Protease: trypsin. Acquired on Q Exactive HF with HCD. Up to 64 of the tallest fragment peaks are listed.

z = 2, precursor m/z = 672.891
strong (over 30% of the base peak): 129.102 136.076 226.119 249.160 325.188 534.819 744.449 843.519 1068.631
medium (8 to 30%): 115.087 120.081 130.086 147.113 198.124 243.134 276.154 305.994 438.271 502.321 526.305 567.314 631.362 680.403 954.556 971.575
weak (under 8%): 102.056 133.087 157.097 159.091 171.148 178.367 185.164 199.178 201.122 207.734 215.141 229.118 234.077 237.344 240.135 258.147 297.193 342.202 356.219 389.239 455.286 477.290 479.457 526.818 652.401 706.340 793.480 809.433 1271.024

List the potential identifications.
YIPQVIELLEK, confident, 99%

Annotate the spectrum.
m/z 102.056: Imm-E
m/z 129.102: y1-18
m/z 130.086: y1-17
m/z 136.076: Imm-Y
m/z 147.113: y1
m/z 198.124: internal PQ-28
m/z 215.141: internal IE-28
m/z 226.119: internal PQ
m/z 243.134: internal IE
m/z 249.160: a2
m/z 258.147: y2-18
m/z 276.154: y2
m/z 325.188: internal PQV
m/z 342.202: internal VIE
m/z 356.219: internal IEL
m/z 389.239: y3
m/z 438.271: internal IPQV
m/z 455.286: internal VIEL
m/z 477.290: y8-18^2
m/z 502.321: y4
m/z 526.305: y9-17^2
m/z 534.819: y9^2
m/z 567.314: internal PQVIE
m/z 631.362: y5
m/z 744.449: y6
m/z 843.519: y7
m/z 954.556: y8-17
m/z 971.575: y8
m/z 1068.631: y9

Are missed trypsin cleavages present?
No.

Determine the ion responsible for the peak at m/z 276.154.
It is y2 at m/z 276.154: the last 2 residues (EK), charge 1+.